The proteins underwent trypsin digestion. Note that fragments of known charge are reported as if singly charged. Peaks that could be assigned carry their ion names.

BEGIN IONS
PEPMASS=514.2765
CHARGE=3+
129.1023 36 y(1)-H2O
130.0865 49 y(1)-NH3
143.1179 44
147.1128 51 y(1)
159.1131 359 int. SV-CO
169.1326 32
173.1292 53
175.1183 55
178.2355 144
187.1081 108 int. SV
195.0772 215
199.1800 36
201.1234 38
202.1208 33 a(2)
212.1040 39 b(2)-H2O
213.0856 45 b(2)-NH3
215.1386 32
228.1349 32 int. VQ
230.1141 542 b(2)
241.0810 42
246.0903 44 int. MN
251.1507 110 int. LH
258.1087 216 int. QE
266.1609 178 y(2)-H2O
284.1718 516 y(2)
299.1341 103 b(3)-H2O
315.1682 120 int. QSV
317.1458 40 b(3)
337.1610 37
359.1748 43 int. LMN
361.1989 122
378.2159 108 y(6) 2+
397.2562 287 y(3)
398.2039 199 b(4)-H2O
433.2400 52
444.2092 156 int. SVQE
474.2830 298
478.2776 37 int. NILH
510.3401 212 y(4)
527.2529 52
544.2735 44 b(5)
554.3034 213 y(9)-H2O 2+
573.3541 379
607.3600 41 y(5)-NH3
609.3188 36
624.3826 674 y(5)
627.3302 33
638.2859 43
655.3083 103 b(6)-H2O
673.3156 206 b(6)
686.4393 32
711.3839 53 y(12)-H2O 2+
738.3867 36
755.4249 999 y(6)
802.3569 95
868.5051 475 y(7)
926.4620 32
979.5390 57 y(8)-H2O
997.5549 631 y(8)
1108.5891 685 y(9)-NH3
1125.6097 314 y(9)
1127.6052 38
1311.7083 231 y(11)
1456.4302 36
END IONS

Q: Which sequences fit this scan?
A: TQSVQELMNILHK (confident)

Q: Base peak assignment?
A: m/z 755.4249: y(6), the last 6 residues (MNILHK), charge 1+.

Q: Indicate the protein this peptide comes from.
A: NAD(+) kinase (LOC113504343, A0A7E5WPZ8, Trichoplusia ni), residues 319 to 331.

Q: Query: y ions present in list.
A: y1, y2, y3, y4, y5, y6, y7, y8, y9 and y11.